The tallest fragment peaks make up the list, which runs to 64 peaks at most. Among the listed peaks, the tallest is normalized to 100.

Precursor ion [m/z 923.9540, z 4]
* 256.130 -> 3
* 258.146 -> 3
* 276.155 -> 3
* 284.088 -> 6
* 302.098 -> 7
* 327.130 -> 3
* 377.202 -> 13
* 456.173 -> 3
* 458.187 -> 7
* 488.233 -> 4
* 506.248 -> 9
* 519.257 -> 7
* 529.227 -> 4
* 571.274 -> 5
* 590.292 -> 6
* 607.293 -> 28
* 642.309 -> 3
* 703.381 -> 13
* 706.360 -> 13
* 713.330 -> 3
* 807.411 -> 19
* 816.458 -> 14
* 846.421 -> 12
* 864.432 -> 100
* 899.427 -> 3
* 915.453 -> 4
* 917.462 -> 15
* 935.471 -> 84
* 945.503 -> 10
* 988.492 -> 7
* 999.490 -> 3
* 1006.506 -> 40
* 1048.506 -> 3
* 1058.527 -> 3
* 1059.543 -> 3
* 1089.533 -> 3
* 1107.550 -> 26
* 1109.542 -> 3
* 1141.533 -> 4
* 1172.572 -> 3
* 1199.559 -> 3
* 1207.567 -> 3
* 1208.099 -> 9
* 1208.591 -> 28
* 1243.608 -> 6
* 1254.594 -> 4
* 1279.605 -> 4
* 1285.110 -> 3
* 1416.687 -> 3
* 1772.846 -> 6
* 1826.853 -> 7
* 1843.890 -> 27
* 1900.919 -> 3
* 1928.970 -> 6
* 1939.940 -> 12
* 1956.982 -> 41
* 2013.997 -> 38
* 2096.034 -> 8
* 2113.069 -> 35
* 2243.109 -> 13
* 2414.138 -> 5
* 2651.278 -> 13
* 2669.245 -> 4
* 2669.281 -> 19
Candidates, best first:
1. FDKQALLENQNNKDNAIGVEGDATTAAGTVTETEK (0.99)
Molecular formula: C154H250N44O61
Share of listed intensity explained: 86%
Bonds covered: 23 of 34
From protein: PPM-type phosphatase domain-containing protein (SMACR_12795, A0A8S8ZX56)
Residues: 499-533
Species: Sordaria macrospora
Explained peaks:
m/z 258.146: y2-H2O
m/z 276.155: y2
m/z 284.088: int EGD-H2O
m/z 302.098: int EGD
m/z 377.202: y3
m/z 488.233: y4-H2O
m/z 506.248: y4
m/z 519.257: b4
m/z 590.292: b5
m/z 607.293: y5
m/z 703.381: b6
m/z 706.360: y6
m/z 807.411: y7
m/z 816.458: b7
m/z 846.421: y8-H2O
m/z 864.432: y8
m/z 917.462: y9-H2O
m/z 935.471: y9
m/z 945.503: b8
m/z 988.492: y10-H2O
m/z 1006.506: y10
m/z 1048.506: b19-NH3^2
m/z 1059.543: b9
m/z 1089.533: y11-H2O
m/z 1107.550: y11
m/z 1207.567: b22^2
m/z 1208.591: y12
m/z 1285.110: b24-NH3^2
m/z 1772.846: b15
m/z 1826.853: b16-NH3
m/z 1843.890: b16
m/z 1928.970: a17
m/z 1939.940: b17-NH3
m/z 1956.982: b17
m/z 2013.997: b18
m/z 2096.034: b19-NH3
m/z 2113.069: b19
m/z 2414.138: b22
m/z 2669.281: b25-H2O

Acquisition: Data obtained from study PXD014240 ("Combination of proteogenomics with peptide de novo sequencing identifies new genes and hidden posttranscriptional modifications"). This sample is of Sordaria macrospora origin. Sample conditions: strain: R19027 (wild type); genotype: wild type; genome: PRJNA391581; material: mycelium; time: 7 days; medium: BMM liquid medium; method: trypsin digestion, pH 8. Peptides were produced with trypsin as the protease.